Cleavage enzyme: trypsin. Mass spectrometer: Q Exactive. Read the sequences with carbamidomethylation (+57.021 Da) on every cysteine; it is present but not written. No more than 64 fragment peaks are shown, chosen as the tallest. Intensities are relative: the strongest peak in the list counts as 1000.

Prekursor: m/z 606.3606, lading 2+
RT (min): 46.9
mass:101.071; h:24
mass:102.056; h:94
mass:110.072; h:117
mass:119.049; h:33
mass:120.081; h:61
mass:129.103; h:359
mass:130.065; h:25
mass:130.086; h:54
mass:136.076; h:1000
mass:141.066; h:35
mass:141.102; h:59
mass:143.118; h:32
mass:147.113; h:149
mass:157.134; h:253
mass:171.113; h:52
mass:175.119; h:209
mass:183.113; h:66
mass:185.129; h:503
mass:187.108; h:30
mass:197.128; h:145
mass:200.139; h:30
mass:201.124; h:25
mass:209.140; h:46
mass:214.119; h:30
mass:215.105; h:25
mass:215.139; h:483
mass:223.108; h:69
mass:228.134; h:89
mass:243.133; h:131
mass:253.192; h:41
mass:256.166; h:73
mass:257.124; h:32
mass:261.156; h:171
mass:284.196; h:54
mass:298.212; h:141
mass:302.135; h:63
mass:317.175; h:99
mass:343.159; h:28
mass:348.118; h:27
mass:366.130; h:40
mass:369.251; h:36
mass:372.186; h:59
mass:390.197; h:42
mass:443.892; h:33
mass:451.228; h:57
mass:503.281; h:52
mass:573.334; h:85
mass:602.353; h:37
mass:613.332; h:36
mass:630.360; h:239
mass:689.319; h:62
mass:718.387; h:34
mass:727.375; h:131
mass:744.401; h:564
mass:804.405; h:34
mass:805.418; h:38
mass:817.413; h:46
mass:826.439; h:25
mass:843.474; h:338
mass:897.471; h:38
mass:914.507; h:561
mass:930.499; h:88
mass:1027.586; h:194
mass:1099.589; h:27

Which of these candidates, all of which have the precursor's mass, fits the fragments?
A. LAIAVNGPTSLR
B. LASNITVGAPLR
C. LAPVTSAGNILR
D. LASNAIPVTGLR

Answer: A
Matching b and y ions: 10 for A, 3 for B, 3 for C and 3 for D.

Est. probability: 0.99
Peak labels:
- internal AV-CO, 143.118
- a2, 157.134
- internal AV, 171.113
- y1, 175.119
- internal SL-H2O, 183.113
- b2, 185.129
- internal SL, 201.124
- internal VN, 214.119
- internal AIA, 256.166
- internal IAV, 284.196
- b3, 298.212
- b4, 369.251
- y5, 573.334
- y6-NH3, 613.332
- y6, 630.360
- y7-NH3, 727.375
- y7, 744.401
- y8-NH3, 826.439
- y8, 843.474
- y9-NH3, 897.471
- y9, 914.507
- y10, 1027.586
Probably co-isolated: LNDWEAGVLKEEQQR (3+, m/z 605.64): b2 228.134, b3 343.159, y5 689.319, y6 817.413, y7 930.499